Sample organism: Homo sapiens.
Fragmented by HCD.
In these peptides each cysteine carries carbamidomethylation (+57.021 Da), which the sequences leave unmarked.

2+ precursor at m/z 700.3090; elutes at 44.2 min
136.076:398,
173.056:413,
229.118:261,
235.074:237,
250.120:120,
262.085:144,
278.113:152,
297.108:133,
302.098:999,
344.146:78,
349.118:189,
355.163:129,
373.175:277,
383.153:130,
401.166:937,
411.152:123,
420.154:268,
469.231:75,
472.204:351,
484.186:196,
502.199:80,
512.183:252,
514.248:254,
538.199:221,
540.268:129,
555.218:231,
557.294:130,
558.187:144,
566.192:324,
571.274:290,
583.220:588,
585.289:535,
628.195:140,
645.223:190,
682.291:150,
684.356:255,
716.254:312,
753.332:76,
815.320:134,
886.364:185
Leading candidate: GDEVIAVASM(ox)NYD (very strong)
PTMs: oxidation on M10
Elemental formula: C58H90N14O24S
Monoisotopic mass: 1398.5973 Da
Explained intensity: 70%
Cleavages seen: 10 of 12
What each peak is: [(302.098, "b3"), (401.166, "b4"), (585.289, "b6"), (173.056, "b2"), (136.076, "imm. Y"), (716.254, "y6"), (420.154, "ASM(ox)N internal"), (229.118, "EV internal"), (684.356, "b7"), (514.248, "b5"), (512.183, "SM(ox)NY internal"), (235.074, "SM(ox) internal"), (645.223, "y5"), (349.118, "SM(ox)N internal"), (886.364, "y8"), (278.113, "NY internal"), (262.085, "M(ox)N internal"), (558.187, "y4"), (628.195, "y5-NH3"), (815.320, "y7"), (297.108, "y2"), (557.294, "a6"), (383.153, "b4-H2O"), (411.152, "y3"), (250.120, "NY-CO internal"), (344.146, "DEV internal")]